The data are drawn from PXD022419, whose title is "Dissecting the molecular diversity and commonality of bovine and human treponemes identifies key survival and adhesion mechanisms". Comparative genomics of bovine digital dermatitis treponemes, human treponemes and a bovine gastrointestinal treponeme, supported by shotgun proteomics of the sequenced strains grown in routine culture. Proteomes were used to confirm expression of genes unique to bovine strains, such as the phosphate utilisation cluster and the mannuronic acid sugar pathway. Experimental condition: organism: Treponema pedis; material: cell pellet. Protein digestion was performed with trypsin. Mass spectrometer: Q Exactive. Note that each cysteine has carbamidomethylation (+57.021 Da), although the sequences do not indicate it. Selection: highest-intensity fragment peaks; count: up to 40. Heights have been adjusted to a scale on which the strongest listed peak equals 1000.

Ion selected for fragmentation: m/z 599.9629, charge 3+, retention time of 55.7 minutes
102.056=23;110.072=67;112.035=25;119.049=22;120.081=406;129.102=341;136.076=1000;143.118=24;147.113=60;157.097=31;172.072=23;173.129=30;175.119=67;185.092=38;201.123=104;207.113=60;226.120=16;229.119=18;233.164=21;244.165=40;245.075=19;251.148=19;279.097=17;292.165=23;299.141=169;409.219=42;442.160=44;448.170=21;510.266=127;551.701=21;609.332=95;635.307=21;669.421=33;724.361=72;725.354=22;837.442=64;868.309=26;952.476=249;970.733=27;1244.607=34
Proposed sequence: YYDLYKDIDVTFSR, confident, 99%
Formula: C84H120N18O26
Error: +2.6 ppm
Share of listed intensity explained: 71%
Measured neutral mass: 1796.867 Da
Peak labels:
102.056=23 <unknown>;110.072=67 <unknown>;112.035=25 <unknown>;119.049=22 <unknown>;120.081=406 <imm. F>;129.102=341 <unknown>;136.076=1000 <imm. Y>;143.118=24 <unknown>;147.113=60 <unknown>;157.097=31 <unknown>;172.072=23 <unknown>;173.129=30 <int. VT-CO>;175.119=67 <y1+>;185.092=38 <unknown>;201.123=104 <int. VT>;207.113=60 <unknown>;226.120=16 <unknown>;229.119=18 <int. DL>;233.164=21 <unknown>;244.165=40 <unknown>;245.075=19 <unknown>;251.148=19 <unknown>;279.097=17 <int. YD>;292.165=23 <int. YK>;299.141=169 <a2+>;409.219=42 <y3+>;442.160=44 <b3+>;448.170=21 <unknown>;510.266=127 <y4+>;551.701=21 <unknown>;609.332=95 <y5+>;635.307=21 <unknown>;669.421=33 <unknown>;724.361=72 <y6+>;725.354=22 <unknown>;837.442=64 <y7+>;868.309=26 <unknown>;952.476=249 <y8+>;970.733=27 <unknown>;1244.607=34 <unknown>